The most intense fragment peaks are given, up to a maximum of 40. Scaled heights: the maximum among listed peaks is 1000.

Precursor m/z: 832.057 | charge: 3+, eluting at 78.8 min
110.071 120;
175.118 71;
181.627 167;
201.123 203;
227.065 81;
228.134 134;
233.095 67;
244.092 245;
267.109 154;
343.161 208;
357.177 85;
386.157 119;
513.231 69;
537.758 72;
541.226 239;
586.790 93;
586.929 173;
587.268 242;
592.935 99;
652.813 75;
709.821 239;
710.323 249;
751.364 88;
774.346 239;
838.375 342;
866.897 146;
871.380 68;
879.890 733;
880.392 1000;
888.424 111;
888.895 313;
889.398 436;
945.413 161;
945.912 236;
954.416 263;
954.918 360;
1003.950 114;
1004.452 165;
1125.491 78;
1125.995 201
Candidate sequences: {"HEHHPLHGQVMDEQTMVQDIL": "almost certain, 99%"}
Modifications: none; Monoisotopic mass: 2493.1529 Da; Matched intensity: 83%; Backbone bonds with an ion: 12 of 20; From protein: Beta-galactosidase (lacZ, P00722); Termini: one end was not made by the enzyme; Order not shown by the fragments: H1-E2, P5-L6, G8-V10, M11-D12, Q18-D19
Assigned peaks:
mz,ion
267.11,b2
541.23,b4
751.36,b6
888.42,b7
586.79,b10++
709.82,b12++
774.35,b13++
838.38,b14++
888.90,b15++
954.42,b16++
1003.95,b17++
1125.49,b19++
386.16,b3-H2O
879.89,b15-H2O++
880.39,b15-NH3++
945.41,b16-H2O++
945.91,b16-NH3++
513.23,a4
228.13,int(QV)
233.10,int(TM)
244.09,int(QD)
343.16,int(VQD)
357.18,int(QDI)
110.07,H immonium
710.32,b12++ isotope
889.40,b15++ isotope
954.92,b16++ isotope
1004.45,b17++ isotope
1126.00,b19++ isotope

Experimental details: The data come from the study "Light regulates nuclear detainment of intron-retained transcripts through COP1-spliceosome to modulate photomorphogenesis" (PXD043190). Material from Arabidopsis thaliana was analysed. Sample conditions: genotype: DCS3 overexpression (HA tag); treatment: immunoprecipitation bait DCS3 (HA tag). The peptides result from digestion with trypsin. The measurements used Orbitrap Fusion as the mass spectrometer and HCD for fragmentation.